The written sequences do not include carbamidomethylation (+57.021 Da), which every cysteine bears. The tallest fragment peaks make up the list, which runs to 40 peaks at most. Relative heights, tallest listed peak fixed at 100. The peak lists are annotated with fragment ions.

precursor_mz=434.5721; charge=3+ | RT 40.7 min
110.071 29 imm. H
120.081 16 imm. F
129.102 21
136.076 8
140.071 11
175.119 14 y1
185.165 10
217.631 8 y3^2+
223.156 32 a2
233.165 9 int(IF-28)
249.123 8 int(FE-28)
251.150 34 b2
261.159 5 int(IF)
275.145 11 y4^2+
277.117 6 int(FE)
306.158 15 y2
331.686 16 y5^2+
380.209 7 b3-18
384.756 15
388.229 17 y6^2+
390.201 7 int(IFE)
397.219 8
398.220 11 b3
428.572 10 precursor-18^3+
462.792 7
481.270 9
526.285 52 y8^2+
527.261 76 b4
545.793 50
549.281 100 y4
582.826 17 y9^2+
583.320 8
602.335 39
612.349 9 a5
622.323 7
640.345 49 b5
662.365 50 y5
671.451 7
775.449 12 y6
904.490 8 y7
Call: HIFEILDKMR - almost certain
Formula: C59H96N16O15S | Monoisotopic mass: 1300.6962 Da | Matched intensity: 76% | Bond coverage: 9 of 9 | Observed mass: 1300.694 Da | Residues whose order the peaks leave open: none

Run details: Sample details: run type: standard. Fragmentation was done with HCD. No biological sample was used; the peptides were synthesised.